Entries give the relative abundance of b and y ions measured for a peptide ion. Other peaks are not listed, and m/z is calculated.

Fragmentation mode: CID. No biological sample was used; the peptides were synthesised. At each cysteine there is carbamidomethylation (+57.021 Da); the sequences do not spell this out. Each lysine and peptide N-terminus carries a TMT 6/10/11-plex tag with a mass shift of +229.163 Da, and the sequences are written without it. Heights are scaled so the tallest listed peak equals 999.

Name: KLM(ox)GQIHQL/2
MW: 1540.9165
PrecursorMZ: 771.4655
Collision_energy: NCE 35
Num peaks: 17
260.160 20 y2
397.219 180 y3
510.303 40 y4
516.817 70 b5++
573.359 190 b6++
587.428 110 b1
641.889 759 b7++
695.383 80 y6
700.512 70 b2
705.918 999 b8++
842.419 30 y7
847.548 50 b3
904.569 20 b4
955.503 60 y8
1032.628 120 b5
1145.712 330 b6
1282.771 50 b7

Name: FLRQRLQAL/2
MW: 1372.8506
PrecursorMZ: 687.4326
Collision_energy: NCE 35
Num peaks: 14
377.239 98 b1
444.282 118 y4
465.795 196 b5++
490.323 78 b2
499.317 196 y8++
522.337 274 b6++
586.367 470 b7++
600.383 313 y5
621.885 999 b8++
646.424 118 b3
728.441 118 y6
774.482 39 b4
884.542 20 y7
997.627 20 y8

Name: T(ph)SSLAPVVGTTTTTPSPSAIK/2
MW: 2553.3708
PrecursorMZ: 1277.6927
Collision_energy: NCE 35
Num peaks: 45
376.276 190 y1
411.184 70 b1
489.360 90 y2
498.216 40 b2
560.397 100 y3
585.248 30 b3
616.358 40 y10++
647.429 50 y4
666.882 10 y11++
698.332 110 b4
717.406 20 y12++
744.482 330 y5
745.917 30 y13++
769.369 669 b5
795.451 30 y14++
831.514 110 y6
844.985 60 y15++
866.422 50 b6
893.512 60 y16++
928.567 999 y7
929.030 270 y17++
965.491 230 b7
985.572 100 y18++
1029.088 60 y19++
1029.614 360 y8
1064.559 310 b8
1072.604 70 y20++
1121.581 130 b9
1130.662 280 y9
1222.628 90 b10
1231.710 310 y10
1323.676 20 b11
1332.757 180 y11
1424.724 30 b12
1433.805 130 y12
1490.826 549 y13
1525.771 10 b13
1589.895 250 y14
1626.819 20 b14
1688.963 30 y15
1723.872 30 b15
1786.016 719 y16
1810.904 30 b16
1857.053 220 y17
1970.137 40 y18

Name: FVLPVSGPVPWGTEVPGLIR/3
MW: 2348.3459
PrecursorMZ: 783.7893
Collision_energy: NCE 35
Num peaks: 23
288.203 20 y2
377.239 40 b1
442.764 20 y8++
458.309 20 y4
476.307 50 b2
555.361 410 y5
564.314 30 y10++
589.391 190 b3
612.840 999 y11++
654.430 90 y6
662.375 10 y12++
686.444 40 b4
710.901 10 y13++
739.412 140 y14++
872.544 70 b6
880.988 10 y17++
884.520 50 y8
929.566 150 b7
941.541 70 y9
1125.687 470 b9
1127.621 90 y10
1224.674 230 y11
1408.819 10 b11

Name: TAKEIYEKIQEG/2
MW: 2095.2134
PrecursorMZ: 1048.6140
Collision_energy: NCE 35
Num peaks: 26
331.218 10 b1
402.255 20 b2
582.855 10 b6++
604.840 20 y8++
647.376 30 b7++
669.361 10 y9++
759.513 150 b3
803.482 310 y5
826.005 879 b8++
847.990 50 y10++
882.547 639 b9++
883.509 140 y11++
888.555 250 b4
932.525 260 y6
946.577 759 b10++
1001.640 270 b5
1011.098 999 b11++
1095.588 160 y7
1164.703 120 b6
1208.672 120 y8
1293.745 280 b7
1337.715 100 y9
1651.003 20 b8
1694.973 40 y10
1764.087 20 b9
1766.010 50 y11

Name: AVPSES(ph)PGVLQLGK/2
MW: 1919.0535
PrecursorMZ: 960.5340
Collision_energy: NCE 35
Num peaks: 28
301.207 110 b1
376.276 80 y1
400.276 430 b2
433.297 100 y2
520.837 10 y8++
546.381 110 y3
584.361 20 b4
674.440 100 y4
712.373 110 y11++
713.403 180 b5
760.900 90 y12++
787.524 220 y5
810.434 40 y13++
880.401 40 b6
886.592 60 y6
943.614 100 y7
1034.476 20 b8
1040.667 999 y8
1133.544 70 b9
1207.665 60 y9
1246.628 40 b10
1336.708 10 y10
1374.687 30 b11
1423.740 230 y11
1487.771 30 b12
1520.792 250 y12
1544.792 40 b13
1619.861 20 y13

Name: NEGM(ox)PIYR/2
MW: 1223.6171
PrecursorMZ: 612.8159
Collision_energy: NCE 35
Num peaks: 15
175.119 80 y1
338.182 100 y2
344.213 290 b1
376.692 10 y6++
451.266 10 y3
473.256 999 b2
530.277 250 b3
548.319 340 y4
677.313 749 b4
695.354 30 y5
752.376 589 y6
774.365 20 b5
881.419 130 y7
887.449 390 b6
1050.513 390 b7

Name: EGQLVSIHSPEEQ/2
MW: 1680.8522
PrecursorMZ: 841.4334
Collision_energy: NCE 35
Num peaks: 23
276.119 10 y2
359.213 30 b1
405.162 10 y3
416.234 10 b2
502.214 380 y4
544.293 60 b3
547.314 80 b8++
589.246 270 y5
590.830 190 b9++
639.356 60 b10++
657.377 140 b4
703.878 230 b11++
726.305 230 y6
756.445 310 b5
768.399 999 b12++
843.477 40 b6
926.421 160 y8
956.561 320 b7
1025.490 30 y9
1093.620 519 b8
1138.574 30 y10
1180.652 689 b9
1323.654 30 y12